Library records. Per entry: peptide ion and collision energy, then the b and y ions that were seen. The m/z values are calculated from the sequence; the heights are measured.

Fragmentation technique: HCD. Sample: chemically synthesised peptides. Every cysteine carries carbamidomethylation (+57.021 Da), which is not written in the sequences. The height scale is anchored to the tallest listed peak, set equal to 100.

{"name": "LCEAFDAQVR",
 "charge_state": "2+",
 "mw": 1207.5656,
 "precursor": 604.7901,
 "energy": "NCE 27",
 "msms": [[175.119,5,"y1"],[274.122,44,"b2"],[274.187,3,"y2"],[402.246,4,"y3"],[403.165,16,"b3"],[473.283,18,"y4"],[474.202,8,"b4"],[548.248,25,"y9²⁺"],[588.310,25,"y5"],[621.270,1,"b5"],[735.378,44,"y6"],[806.416,57,"y7"],[935.458,100,"y8"],[1095.489,10,"y9"]]}

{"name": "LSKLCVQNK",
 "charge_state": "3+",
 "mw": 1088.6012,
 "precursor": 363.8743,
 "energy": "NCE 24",
 "msms": [[147.113,3,"y1"],[201.123,1,"b2"],[261.156,5,"y2"],[329.218,5,"b3"],[389.214,4,"y3"],[445.250,12,"y7²⁺"],[488.283,6,"y4"],[488.766,100,"y8²⁺"],[648.313,17,"y5"],[761.397,32,"y6"]]}

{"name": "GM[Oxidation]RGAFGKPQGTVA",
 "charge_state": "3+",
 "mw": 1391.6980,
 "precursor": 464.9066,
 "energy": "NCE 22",
 "msms": [[189.123,18,"y2"],[245.116,2,"b5²⁺"],[318.650,5,"b6²⁺"],[361.165,1,"b3"],[411.208,2,"b8²⁺"],[489.224,8,"b5"],[523.764,3,"b10²⁺"],[552.274,8,"b11²⁺"],[572.304,3,"y6"],[602.798,100,"b12²⁺"],[636.292,11,"b6"],[652.332,91,"b13²⁺"],[693.314,4,"b7"],[757.420,3,"y8"]]}

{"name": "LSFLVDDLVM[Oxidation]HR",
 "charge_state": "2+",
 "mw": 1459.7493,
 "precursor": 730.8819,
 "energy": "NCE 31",
 "msms": [[175.119,14,"y1"],[201.123,14,"b2"],[312.178,16,"y2"],[348.192,67,"b3"],[393.700,3,"y6²⁺"],[451.213,5,"y7²⁺"],[459.213,23,"y3"],[461.276,27,"b4"],[500.748,16,"y8²⁺"],[557.290,23,"y9²⁺"],[558.282,21,"y4"],[560.344,5,"b5"],[630.824,33,"y10²⁺"],[671.366,22,"y5"],[674.340,19,"y11²⁺"],[675.371,2,"b6"],[786.393,30,"y6"],[790.398,3,"b7"],[901.420,100,"y7"],[903.482,2,"b8"],[1000.488,84,"y8"],[1113.572,24,"y9"],[1260.641,6,"y10"],[1347.673,2,"y11"]]}

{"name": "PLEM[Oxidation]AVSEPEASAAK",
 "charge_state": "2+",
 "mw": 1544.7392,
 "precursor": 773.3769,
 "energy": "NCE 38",
 "msms": [[147.113,30,"y1"],[211.144,49,"b2"],[218.150,30,"y2"],[289.187,23,"y3"],[340.187,52,"b3"],[376.219,30,"y4"],[447.256,42,"y5"],[487.222,29,"b4"],[530.269,16,"y11²⁺"],[558.259,25,"b5"],[576.299,3,"y6"],[657.328,14,"b6"],[673.352,100,"y7"],[802.394,13,"y8"],[873.402,16,"b8"],[889.426,40,"y9"],[988.495,17,"y10"],[1059.532,20,"y11"]]}

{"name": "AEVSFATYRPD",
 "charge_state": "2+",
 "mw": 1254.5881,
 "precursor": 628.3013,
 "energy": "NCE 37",
 "msms": [[201.087,100,"b2"],[231.098,20,"y2"],[300.155,9,"b3"],[387.199,10,"y3"],[550.262,11,"y4"],[651.310,24,"y5"],[722.347,37,"y6"],[869.415,20,"y7"],[956.447,39,"y8"],[1055.516,11,"y9"]]}

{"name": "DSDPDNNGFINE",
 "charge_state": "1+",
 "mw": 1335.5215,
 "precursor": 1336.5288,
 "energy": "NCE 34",
 "msms": [[148.060,5,"y1"],[203.066,14,"b2"],[262.103,71,"y2"],[318.093,30,"b3"],[375.187,38,"y3"],[415.146,14,"b4"],[522.256,9,"y4"],[530.173,16,"b5"],[644.216,46,"b6"],[758.259,50,"b7"],[815.280,100,"b8"],[962.349,95,"b9"],[1019.443,43,"y9"],[1075.433,25,"b10"]]}

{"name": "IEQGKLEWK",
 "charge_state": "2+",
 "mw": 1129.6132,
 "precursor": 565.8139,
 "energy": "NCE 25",
 "msms": [[147.113,29,"y1"],[243.134,84,"b2"],[333.192,94,"y2"],[371.193,20,"b3"],[428.214,5,"b4"],[444.751,100,"y7²⁺"],[462.235,10,"y3"],[509.272,89,"y8²⁺"],[556.309,16,"b5"],[575.319,20,"y4"],[669.393,8,"b6"],[703.414,10,"y5"],[760.435,58,"y6"],[798.436,75,"b7"],[888.494,92,"y7"],[984.515,26,"b8"],[1017.536,23,"y8"]]}

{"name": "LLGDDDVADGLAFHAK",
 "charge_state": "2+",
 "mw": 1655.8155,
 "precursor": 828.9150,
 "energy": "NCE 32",
 "msms": [[147.113,6,"y1"],[218.150,19,"y2"],[227.175,49,"b2"],[284.197,11,"b3"],[355.209,62,"y3"],[399.224,11,"b4"],[465.246,1,"y9²⁺"],[502.277,40,"y4"],[514.251,8,"b5"],[514.780,1,"y10²⁺"],[572.293,2,"y11²⁺"],[573.314,39,"y5"],[629.278,10,"b6"],[629.807,3,"y12²⁺"],[686.398,8,"y6"],[715.831,11,"y14²⁺"],[728.346,4,"b7"],[743.420,68,"y7"],[772.373,10,"y15²⁺"],[858.447,46,"y8"],[914.410,2,"b9"],[929.484,100,"y9"],[971.432,2,"b10"],[1028.552,27,"y10"],[1143.579,17,"y11"],[1258.606,15,"y12"],[1373.633,7,"y13"],[1430.655,50,"y14"],[1439.680,1,"b14"],[1543.739,3,"y15"]]}

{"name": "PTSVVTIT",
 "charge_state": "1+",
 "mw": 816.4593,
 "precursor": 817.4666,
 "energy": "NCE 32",
 "msms": [[199.108,27,"b2"],[233.150,3,"y2"],[286.140,39,"b3"],[385.208,100,"b4"],[484.277,51,"b5"],[585.324,32,"b6"],[698.408,7,"b7"]]}